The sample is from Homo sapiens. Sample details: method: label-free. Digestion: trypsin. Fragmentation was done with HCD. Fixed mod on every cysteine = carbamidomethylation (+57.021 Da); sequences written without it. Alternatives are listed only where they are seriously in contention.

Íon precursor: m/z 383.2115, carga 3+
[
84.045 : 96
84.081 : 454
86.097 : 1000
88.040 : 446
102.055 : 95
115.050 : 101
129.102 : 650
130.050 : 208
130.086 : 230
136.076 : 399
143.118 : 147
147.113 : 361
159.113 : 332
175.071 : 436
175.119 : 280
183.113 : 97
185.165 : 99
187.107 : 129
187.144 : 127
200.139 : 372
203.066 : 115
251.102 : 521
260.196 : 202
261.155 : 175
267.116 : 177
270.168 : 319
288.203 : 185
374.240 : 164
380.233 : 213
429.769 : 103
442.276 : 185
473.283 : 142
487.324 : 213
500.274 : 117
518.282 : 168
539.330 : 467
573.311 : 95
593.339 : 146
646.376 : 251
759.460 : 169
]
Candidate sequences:
* DSSVIKEEIK	0.99
Theoretical neutral mass: 1146.6132 Da
Error: -0.5 ppm
Share of listed intensity explained: 52%
Bond coverage: 7 of 9
Protein: Homeobox-containing protein 1 (HMBOX1, Q6NT76)
Organism: Homo sapiens
Order not shown by the fragments: D1-S2
Fragment assignments: {"86.097": "immonium L/I", "129.102": "y1-H2O", "84.081": "immonium K-NH3", "88.040": "a1", "175.071": "a2", "147.113": "y1", "646.376": "y5", "130.086": "y1-NH3", "380.233": "y6++", "260.196": "y2", "759.460": "y6", "518.282": "y4", "473.283": "y8++", "500.274": "y4-H2O", "203.066": "b2", "429.769": "y7++", "84.045": "immonium E-H2O", "102.055": "immonium E"}